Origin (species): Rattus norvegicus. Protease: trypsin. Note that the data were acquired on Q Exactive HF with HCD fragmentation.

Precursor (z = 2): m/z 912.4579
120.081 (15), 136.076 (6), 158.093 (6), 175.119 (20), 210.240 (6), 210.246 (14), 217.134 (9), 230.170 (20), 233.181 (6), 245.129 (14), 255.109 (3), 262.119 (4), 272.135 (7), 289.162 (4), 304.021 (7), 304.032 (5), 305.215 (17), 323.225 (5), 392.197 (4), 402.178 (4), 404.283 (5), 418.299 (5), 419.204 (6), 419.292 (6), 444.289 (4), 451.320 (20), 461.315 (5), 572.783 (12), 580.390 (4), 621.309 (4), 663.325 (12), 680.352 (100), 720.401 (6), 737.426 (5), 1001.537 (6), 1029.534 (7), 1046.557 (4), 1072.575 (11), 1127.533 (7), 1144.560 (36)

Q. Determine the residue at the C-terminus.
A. Arginine, written R.

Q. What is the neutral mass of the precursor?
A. 1822.901 Da, from (m/z − 1.00728) × 2.

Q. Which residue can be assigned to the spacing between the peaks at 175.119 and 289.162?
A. Here the gap is 114.043, a match for asparagine (N) with its residue mass of 114.043.

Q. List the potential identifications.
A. (tmtpro)-RFEYEDPFFNR (confidence 0.99)

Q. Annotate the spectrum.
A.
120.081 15 F immonium
136.076 6 Y immonium
158.093 6 y1-NH3
175.119 20 y1
210.240 6 unassigned
210.246 14 unassigned
217.134 9 internal-PF-CO
230.170 20 unassigned
233.181 6 unassigned
245.129 14 internal-PF
255.109 3 unassigned
262.119 4 internal-FN
272.135 7 y2-NH3
289.162 4 y2
304.021 7 unassigned
304.032 5 unassigned
305.215 17 tag ion
323.225 5 unassigned
392.197 4 internal-PFF
402.178 4 unassigned
404.283 5 unassigned
418.299 5 unassigned
419.204 6 y3-NH3
419.292 6 unassigned
444.289 4 unassigned
451.320 20 unassigned
461.315 5 b1
572.783 12 b6++
580.390 4 a2
621.309 4 b7++
663.325 12 y5-NH3
680.352 100 y5
720.401 6 b3-NH3
737.426 5 b3
1001.537 6 a5
1029.534 7 b5
1046.557 4 unassigned
1072.575 11 unassigned
1127.533 7 b6-NH3
1144.560 36 b6

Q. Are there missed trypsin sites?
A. 1, on the C-terminal side of R1.

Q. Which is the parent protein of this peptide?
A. Cytochrome P450 2D26 (Cyp2d26, P10634), residues 197 to 207.

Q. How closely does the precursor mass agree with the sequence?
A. The calculated m/z comes out at 912.4554, for an error of +2.7 ppm.

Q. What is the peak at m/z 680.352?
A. The peak at m/z 680.352 comes from y5, that is, the last 5 residues (PFFNR), charge 1+.